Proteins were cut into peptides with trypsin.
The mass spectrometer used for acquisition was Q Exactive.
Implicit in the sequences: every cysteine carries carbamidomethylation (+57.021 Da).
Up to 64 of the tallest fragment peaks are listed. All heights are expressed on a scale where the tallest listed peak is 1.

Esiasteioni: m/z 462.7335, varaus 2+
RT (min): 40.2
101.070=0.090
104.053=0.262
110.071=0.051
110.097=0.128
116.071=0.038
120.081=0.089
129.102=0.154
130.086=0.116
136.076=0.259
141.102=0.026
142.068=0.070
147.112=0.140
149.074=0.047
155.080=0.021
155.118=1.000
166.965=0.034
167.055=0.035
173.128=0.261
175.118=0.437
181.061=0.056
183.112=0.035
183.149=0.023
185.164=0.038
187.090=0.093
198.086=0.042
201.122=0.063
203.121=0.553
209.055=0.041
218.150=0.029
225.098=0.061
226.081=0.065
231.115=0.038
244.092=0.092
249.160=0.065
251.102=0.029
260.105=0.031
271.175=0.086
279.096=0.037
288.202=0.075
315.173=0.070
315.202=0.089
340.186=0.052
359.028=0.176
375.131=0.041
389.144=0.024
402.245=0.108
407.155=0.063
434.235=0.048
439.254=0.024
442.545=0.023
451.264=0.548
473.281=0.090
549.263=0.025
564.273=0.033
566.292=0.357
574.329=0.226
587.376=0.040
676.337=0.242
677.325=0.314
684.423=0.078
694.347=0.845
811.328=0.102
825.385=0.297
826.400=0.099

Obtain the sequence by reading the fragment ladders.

The precursor ion (m/z 462.7335, charge 2+) has a neutral mass of 923.452 Da.

The y series is read from the C-terminus and starts from water plus a proton (19.018):
y1 175.118: +156.100 = R
y2 288.202: +113.084 = L/I
y3 451.264: +163.062 = Y
y4 566.292: +115.028 = D
y5 694.347: +128.055 = Q
y6 825.385: +131.038 = M
Spacing between the final y ion and MH+: 99.07 = V

Peptide: VMQDYLR | calculated mass: 923.453 Da. Note that the steps do not separate L from I.

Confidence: 0.99
What each peak is: 101.070: Imm-Q, 104.053: Imm-M, 136.076: Imm-Y, 175.118: y1, 203.121: a2, 231.115: b2, 244.092: internal-QD, 251.102: internal-DY-CO, 260.105: internal-MQ, 271.175: y2-NH3, 279.096: internal-DY, 288.202: y2, 375.131: internal-MQD, 407.155: internal-QDY, 434.235: y3-NH3, 451.264: y3, 549.263: y4-NH3, 566.292: y4, 676.337: y5-H2O, 677.325: y5-NH3, 694.347: y5, 825.385: y6